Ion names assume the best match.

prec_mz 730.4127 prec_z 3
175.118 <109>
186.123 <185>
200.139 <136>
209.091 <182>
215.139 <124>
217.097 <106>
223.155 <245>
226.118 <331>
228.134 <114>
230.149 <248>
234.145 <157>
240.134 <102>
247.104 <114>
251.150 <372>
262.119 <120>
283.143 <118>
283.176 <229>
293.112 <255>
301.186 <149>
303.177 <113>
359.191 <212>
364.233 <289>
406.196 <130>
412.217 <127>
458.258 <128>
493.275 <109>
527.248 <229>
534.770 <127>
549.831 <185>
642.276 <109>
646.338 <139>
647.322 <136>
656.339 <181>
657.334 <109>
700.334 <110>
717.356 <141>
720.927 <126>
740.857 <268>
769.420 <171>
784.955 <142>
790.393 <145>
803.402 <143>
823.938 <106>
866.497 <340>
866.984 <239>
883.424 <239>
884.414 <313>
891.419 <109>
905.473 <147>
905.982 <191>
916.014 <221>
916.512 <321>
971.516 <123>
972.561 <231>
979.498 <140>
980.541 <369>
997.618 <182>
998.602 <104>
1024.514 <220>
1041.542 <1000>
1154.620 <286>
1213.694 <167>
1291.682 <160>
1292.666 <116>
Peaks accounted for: y2 +SK 234.145, y9 997.618, y10^2 +T 549.831, y11 +D 1213.694, y14^2 +ELL 784.955, y15^2 +Y 866.497, y16^2 +V 916.014, y17^2 +E 980.541, b2 +TK 230.149, b3 +E 359.191, b4 +V 458.258, y16^2+i 916.512
Possible peptides:
  TKEVYELLDTPGRVLLQSK, 0.90
Modifications: none | Theoretical neutral mass: 2188.2103 Da | Matched intensity: 22% | Bonds covered: 8 of 18 | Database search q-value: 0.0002 | Organism: Mus musculus | Order not fixed by the main ion series: T1-K2, E6-L8, P11-Q17, S18-K19

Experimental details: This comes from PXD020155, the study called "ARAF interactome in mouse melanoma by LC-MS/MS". Sample origin: Mus musculus. The study asks which proteins bind ARAF in NRAS-mutated mouse melanoma cells. Endogenous ARAF was immunoprecipitated from ARAF-only cells (BRAF and CRAF double knockout, 5 replicates) and from control cells with shRNA knockdown of ARAF (4 replicates). The immune complexes were compared by label-free quantitative LC-MS/MS. The sample: strain: NRAS-mutated mouse melanoma cells; material: cultured melanoma cells; medium: HAM F-12 with 10% fetal bovine serum; extract: anti-ARAF immunoprecipitation, on-bead tryptic digest. For digestion, trypsin was used. For these measurements the instrument was Q Exactive HF-X and fragmentation was done by HCD.